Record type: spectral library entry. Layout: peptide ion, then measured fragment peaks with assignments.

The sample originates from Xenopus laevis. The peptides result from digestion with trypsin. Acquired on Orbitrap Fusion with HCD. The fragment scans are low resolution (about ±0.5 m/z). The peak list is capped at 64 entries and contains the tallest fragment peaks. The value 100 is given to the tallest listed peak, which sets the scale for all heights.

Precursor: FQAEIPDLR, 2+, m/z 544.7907
* 120.17 / 37
* 129.08 / 36
* 136.00 / 25
* 159.08 / 30
* 165.02 / 46
* 187.05 / 29
* 201.16 / 48
* 227.07 / 18
* 251.09 / 19
* 259.00 / 23 b2-NH3
* 276.18 / 53 b2
* 288.14 / 93 y2
* 312.11 / 9
* 314.15 / 9
* 330.14 / 8 b3-NH3
* 333.22 / 13
* 347.07 / 13 b3
* 399.14 / 8
* 462.40 / 8
* 476.25 / 14 b4
* 483.15 / 14 y4-NH3
* 490.23 / 9
* 498.26 / 9
* 499.18 / 12
* 500.14 / 45 y4
* 501.20 / 15 y4 M+1
* 564.98 / 9
* 578.20 / 8
* 613.27 / 30 y5
* 614.31 / 8 y5 M+1
* 643.47 / 8
* 664.42 / 9
* 665.26 / 19
* 699.61 / 6
* 703.45 / 7
* 734.39 / 8
* 742.23 / 25 y6
* 743.29 / 15 y6 M+1
* 773.15 / 8 a7
* 795.35 / 7 y7-H2O
* 811.28 / 19
* 812.36 / 13
* 813.33 / 100 y7
* 814.39 / 60 y7 M+1
* 822.67 / 7
* 866.23 / 9
* 902.26 / 6
* 903.42 / 8
* 920.39 / 5
* 924.34 / 21 y8-NH3
* 925.37 / 9 y8-NH3 M+1
* 974.37 / 11
* 1001.44 / 2
* 1018.45 / 2
* 1053.12 / 2
* 1067.48 / 3
* 1070.39 / 2
* 1085.36 / 2
Match probability: 98%

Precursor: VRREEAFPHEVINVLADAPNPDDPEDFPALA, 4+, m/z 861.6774
* 120.17 / 16 Imm-F
* 129.13 / 36
* 130.10 / 11
* 141.09 / 8
* 169.00 / 22
* 201.13 / 10
* 203.10 / 18 y2
* 212.06 / 8
* 227.09 / 8
* 260.11 / 9
* 328.11 / 9
* 342.06 / 12
* 371.24 / 24 y4
* 412.82 / 9
* 445.13 / 8 b7^2+
* 488.54 / 12
* 526.58 / 13
* 527.28 / 14
* 559.49 / 16
* 560.19 / 9
* 588.32 / 10
* 597.40 / 9
* 626.41 / 9 b10^2+
* 656.98 / 10
* 659.49 / 22 b17^3+
* 669.04 / 11
* 676.04 / 12 b11^2+
* 732.71 / 11 b12^2+
* 735.94 / 21
* 780.07 / 12
* 786.45 / 11
* 789.49 / 30 b13^2+
* 790.29 / 12
* 824.92 / 18
* 838.63 / 25
* 839.46 / 24
* 852.41 / 20
* 931.55 / 15
* 952.54 / 11
* 976.53 / 19 b26^3+
* 980.57 / 18
* 988.63 / 100 b17^2+
* 989.57 / 35
* 1010.15 / 15
* 1016.40 / 11
* 1024.17 / 64 b18^2+
* 1025.04 / 24
* 1025.86 / 13
* 1028.57 / 11
* 1115.90 / 11 y30^3+
* 1121.56 / 8
* 1129.72 / 49 b20^2+
* 1130.72 / 30
* 1137.52 / 12
* 1139.38 / 11
* 1235.73 / 11 b22^2+
* 1236.66 / 17
* 1293.18 / 42 b23^2+
* 1294.19 / 29
* 1295.30 / 9
* 1423.53 / 8
* 1461.72 / 9
* 1463.99 / 17 b26^2+ or b12
* 1537.84 / 8
Match probability: 99%

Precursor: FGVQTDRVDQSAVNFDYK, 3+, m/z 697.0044
* 120.27 / 41
* 129.07 / 85 y1-H2O
* 130.06 / 33
* 136.00 / 53 Imm-Y
* 147.05 / 50 y1
* 158.95 / 21
* 205.02 / 63 b2
* 216.14 / 12
* 226.07 / 14
* 228.07 / 12
* 235.15 / 15
* 244.13 / 23
* 304.18 / 16 b3
* 310.12 / 74 y2
* 311.15 / 14
* 380.22 / 13
* 385.23 / 13
* 425.17 / 22 y3
* 426.15 / 12
* 431.19 / 17
* 451.18 / 13
* 456.69 / 14
* 459.02 / 13
* 549.34 / 19
* 555.39 / 12
* 572.25 / 33 y4
* 573.44 / 15 y4 M+1
* 579.22 / 13
* 584.03 / 15
* 665.08 / 16
* 686.14 / 31 y5
* 687.37 / 18
* 716.24 / 14
* 719.80 / 14
* 777.96 / 13
* 779.59 / 15
* 785.25 / 30 y6
* 786.26 / 15 y6 M+1
* 829.05 / 46 y14^2+
* 829.92 / 44
* 884.56 / 33 y15-H2O^2+
* 885.28 / 35
* 893.45 / 100 y15^2+
* 894.36 / 30
* 900.45 / 24
* 901.38 / 19
* 914.58 / 18
* 943.30 / 53 y8
* 971.53 / 70 y17^2+
* 973.30 / 17
* 1000.40 / 14 b9-H2O
* 1018.26 / 17
* 1025.24 / 12
* 1030.35 / 14
* 1054.34 / 14
* 1072.48 / 14
* 1115.42 / 12
* 1152.35 / 9
* 1166.80 / 13
* 1349.61 / 13
* 1361.44 / 9
* 1476.49 / 9
* 1477.55 / 10
* 1633.63 / 10
Match probability: 99%

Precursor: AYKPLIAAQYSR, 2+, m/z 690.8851
* 129.15 / 100
* 130.15 / 16
* 136.03 / 14 Imm-Y
* 147.08 / 7
* 173.15 / 8
* 175.06 / 7 y1
* 207.08 / 9 a2
* 223.00 / 9
* 227.08 / 10
* 248.16 / 8
* 271.98 / 7
* 292.16 / 7
* 301.01 / 8
* 314.12 / 7
* 329.22 / 9
* 343.08 / 9
* 344.11 / 10
* 371.05 / 5
* 430.12 / 4
* 444.22 / 7
* 448.26 / 5
* 454.27 / 5
* 457.05 / 5
* 462.33 / 6
* 502.03 / 8
* 509.87 / 6 y9^2+
* 519.25 / 9
* 540.38 / 6
* 573.81 / 14 y10^2+
* 591.16 / 42
* 615.24 / 13
* 673.36 / 20
* 695.22 / 13 y6
* 696.32 / 8
* 716.89 / 3
* 730.40 / 2
* 754.91 / 3
* 775.34 / 3
* 780.60 / 3
* 790.36 / 3 y7-H2O
* 808.35 / 9 y7
* 809.38 / 9
* 811.40 / 12 b8-NH3
* 819.04 / 4
* 868.30 / 13
* 875.05 / 3
* 903.42 / 5 y8-H2O
* 921.43 / 11 y8
* 922.45 / 4 y8 M+1
* 923.25 / 3
* 955.38 / 20
* 956.33 / 3
* 1018.46 / 97 y9
* 1019.49 / 66 y9 M+1
* 1020.49 / 9
* 1072.45 / 2
* 1084.38 / 9
* 1085.20 / 2
* 1108.59 / 2
* 1146.58 / 4 y10
* 1147.44 / 4
* 1148.31 / 2
* 1181.54 / 7
* 1182.51 / 2
Match probability: 95%

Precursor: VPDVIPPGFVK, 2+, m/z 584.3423
* 129.12 / 29 y1-H2O
* 135.99 / 26
* 147.02 / 16 y1
* 159.07 / 14
* 173.12 / 28
* 185.17 / 19
* 201.19 / 15
* 213.02 / 18
* 226.08 / 10
* 235.10 / 30
* 272.19 / 10
* 284.15 / 10 a3
* 302.12 / 9
* 312.11 / 58 b3
* 313.06 / 17
* 322.10 / 10
* 377.52 / 12
* 397.25 / 10
* 409.49 / 10
* 424.95 / 12
* 430.16 / 10
* 438.17 / 14
* 451.01 / 11
* 483.27 / 10
* 504.34 / 11
* 547.23 / 21 y5
* 565.61 / 11
* 566.64 / 12
* 604.42 / 8
* 643.11 / 10
* 644.29 / 100 y6
* 645.32 / 53 y6 M+1
* 646.30 / 9
* 688.69 / 9
* 703.25 / 9
* 707.43 / 12
* 723.50 / 10
* 757.36 / 21 y7 or b8-H2O
* 758.28 / 21
* 778.28 / 9
* 800.03 / 9
* 807.51 / 8
* 854.36 / 19
* 855.33 / 16
* 856.42 / 10 y8
* 867.43 / 8
* 907.34 / 9
* 921.77 / 7
* 967.59 / 16
* 968.56 / 13
* 971.51 / 25 y9
* 981.36 / 7
* 1029.26 / 3
* 1048.58 / 3
* 1054.87 / 2
* 1058.56 / 3
* 1068.63 / 5 y10
* 1087.22 / 2
* 1100.56 / 2
* 1117.59 / 3
* 1120.59 / 8
* 1124.30 / 4
* 1153.41 / 4
* 1161.30 / 3
Match probability: 99%

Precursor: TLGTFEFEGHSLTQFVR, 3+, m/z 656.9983
* 120.15 / 16 Imm-F
* 129.00 / 44
* 130.07 / 16
* 136.09 / 24
* 183.17 / 13
* 187.09 / 100 a2
* 201.13 / 15
* 215.11 / 26 b2
* 219.17 / 15
* 226.11 / 17
* 227.21 / 16
* 240.17 / 15
* 304.08 / 9
* 327.84 / 8
* 330.04 / 11 y8^3+
* 344.98 / 8
* 373.11 / 22 b4
* 377.09 / 13
* 403.28 / 11
* 437.93 / 11
* 440.21 / 10
* 445.11 / 10
* 471.17 / 12
* 490.20 / 14
* 517.17 / 11
* 519.41 / 12
* 538.94 / 12
* 559.03 / 14
* 591.68 / 14
* 598.34 / 43
* 647.87 / 20
* 650.16 / 21 y5
* 651.53 / 17
* 716.86 / 18
* 763.69 / 17
* 776.48 / 12
* 781.42 / 14
* 789.69 / 16
* 798.48 / 13
* 826.49 / 24
* 848.73 / 20
* 850.34 / 21 y7
* 869.27 / 22
* 878.31 / 40 y15^2+
* 879.28 / 14
* 905.49 / 12
* 929.19 / 11
* 930.11 / 9
* 947.64 / 11
* 957.23 / 13
* 987.65 / 8 y8
* 1002.14 / 9
* 1044.43 / 12 y9
* 1046.56 / 9
* 1047.54 / 8
* 1075.06 / 10
* 1076.96 / 9
* 1112.42 / 9
* 1128.18 / 8
* 1173.72 / 7 y10
* 1175.48 / 8
* 1211.25 / 6
* 1314.42 / 10
* 1315.31 / 7
Match probability: 99%